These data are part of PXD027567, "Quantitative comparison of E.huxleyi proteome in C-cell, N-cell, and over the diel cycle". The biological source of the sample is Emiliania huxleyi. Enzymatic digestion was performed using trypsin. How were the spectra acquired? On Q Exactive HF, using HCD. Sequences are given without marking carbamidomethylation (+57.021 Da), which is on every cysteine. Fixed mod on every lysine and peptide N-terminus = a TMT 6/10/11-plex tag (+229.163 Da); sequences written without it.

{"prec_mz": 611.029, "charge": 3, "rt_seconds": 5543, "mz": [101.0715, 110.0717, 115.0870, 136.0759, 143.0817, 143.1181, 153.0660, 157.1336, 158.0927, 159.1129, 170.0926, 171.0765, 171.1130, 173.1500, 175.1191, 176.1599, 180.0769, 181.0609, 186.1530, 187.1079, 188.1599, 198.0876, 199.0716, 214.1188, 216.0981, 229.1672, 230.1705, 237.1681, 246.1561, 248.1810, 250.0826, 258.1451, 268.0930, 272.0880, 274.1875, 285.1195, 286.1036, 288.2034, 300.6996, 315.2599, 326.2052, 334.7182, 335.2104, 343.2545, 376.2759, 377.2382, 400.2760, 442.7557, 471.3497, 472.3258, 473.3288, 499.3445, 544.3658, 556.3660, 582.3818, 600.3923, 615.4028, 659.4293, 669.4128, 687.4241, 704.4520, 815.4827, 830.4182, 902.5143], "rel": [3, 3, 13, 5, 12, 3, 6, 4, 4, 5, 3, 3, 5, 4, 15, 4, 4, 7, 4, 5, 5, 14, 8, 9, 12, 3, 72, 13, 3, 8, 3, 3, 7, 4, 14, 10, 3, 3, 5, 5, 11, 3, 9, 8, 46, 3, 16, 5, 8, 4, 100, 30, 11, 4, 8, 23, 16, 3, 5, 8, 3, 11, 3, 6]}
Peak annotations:
m/z 101.07: imm(Q)
m/z 115.09: int. AA-28
m/z 143.08: int. AA
m/z 143.12: int. VA-28
m/z 159.11: int. SV-28
m/z 171.11: int. VA
m/z 187.11: int. SV
m/z 198.09: int. SQ-18
m/z 216.10: int. SQ
m/z 230.17: tag ion
m/z 237.17: y2^2+
m/z 258.15: int. GVT
m/z 315.26: a1
m/z 343.25: b1
m/z 376.28: y1
m/z 400.28: b2
m/z 471.35: a3
m/z 473.33: y2
m/z 499.34: b3
m/z 544.37: y3
m/z 582.38: b4-18
m/z 600.39: b4
m/z 615.40: y4
m/z 659.43: a5
m/z 669.41: b5-18
m/z 687.42: b5
m/z 815.48: b6
m/z 902.51: b7
Best hit: LGVTSQSQSVAAPK
Estimated confidence: 99%
Alternative assignments: nothing close
PTMs: only the fixed ones; Formula: C74[13C]8H141N19[15N]2O25; Calculated monoisotopic mass: 1830.0617 Da; Bond coverage: 11 of 13; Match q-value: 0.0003; Measured neutral mass: 1830.065 Da; Order not shown by the fragments: Q8-V10